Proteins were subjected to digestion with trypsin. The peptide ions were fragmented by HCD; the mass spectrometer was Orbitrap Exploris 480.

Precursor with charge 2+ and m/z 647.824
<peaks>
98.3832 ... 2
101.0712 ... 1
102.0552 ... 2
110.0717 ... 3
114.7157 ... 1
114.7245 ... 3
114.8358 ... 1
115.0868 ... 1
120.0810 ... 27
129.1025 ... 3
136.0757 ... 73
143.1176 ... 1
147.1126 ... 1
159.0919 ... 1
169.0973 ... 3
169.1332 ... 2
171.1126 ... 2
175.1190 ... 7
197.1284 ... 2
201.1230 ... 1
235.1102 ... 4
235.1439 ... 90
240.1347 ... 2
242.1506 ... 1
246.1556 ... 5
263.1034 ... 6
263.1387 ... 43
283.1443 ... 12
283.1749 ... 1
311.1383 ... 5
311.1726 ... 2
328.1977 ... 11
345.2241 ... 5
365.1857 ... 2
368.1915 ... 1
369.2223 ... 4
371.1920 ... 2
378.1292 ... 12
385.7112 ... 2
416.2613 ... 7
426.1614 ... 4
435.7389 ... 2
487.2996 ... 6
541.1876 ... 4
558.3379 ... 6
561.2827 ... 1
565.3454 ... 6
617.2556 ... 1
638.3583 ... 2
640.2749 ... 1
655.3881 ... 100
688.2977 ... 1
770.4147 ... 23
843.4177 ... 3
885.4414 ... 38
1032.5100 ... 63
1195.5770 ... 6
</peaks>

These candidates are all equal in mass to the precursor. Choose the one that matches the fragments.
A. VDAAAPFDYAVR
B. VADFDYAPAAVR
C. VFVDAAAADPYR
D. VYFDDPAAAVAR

Choice D (VYFDDPAAAVAR). Matches (b and y ions) = 3 for A, 5 for B, 2 for C and 14 for D.

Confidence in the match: confident, 99%
Identified fragments: 120.08 imm. F; 136.08 imm. Y; 143.12 internal AV-CO; 169.10 internal PA; 171.11 internal AV; 175.12 y1+; 235.14 a2+; 240.13 internal PAA; 242.15 internal AAV; 246.16 y2+; 263.10 internal FD; 263.14 b2+; 283.14 internal YF-CO; 311.14 internal YF; 311.17 internal PAAA; 328.20 y7++; 345.22 y3+; 378.13 internal FDD; 385.71 y8++; 416.26 y4+; 487.30 y5+; 558.34 y6+; 638.36 y7-NH3+; 655.39 y7+; 770.41 y8+; 885.44 y9+; 1032.51 y10+; 1195.58 y11+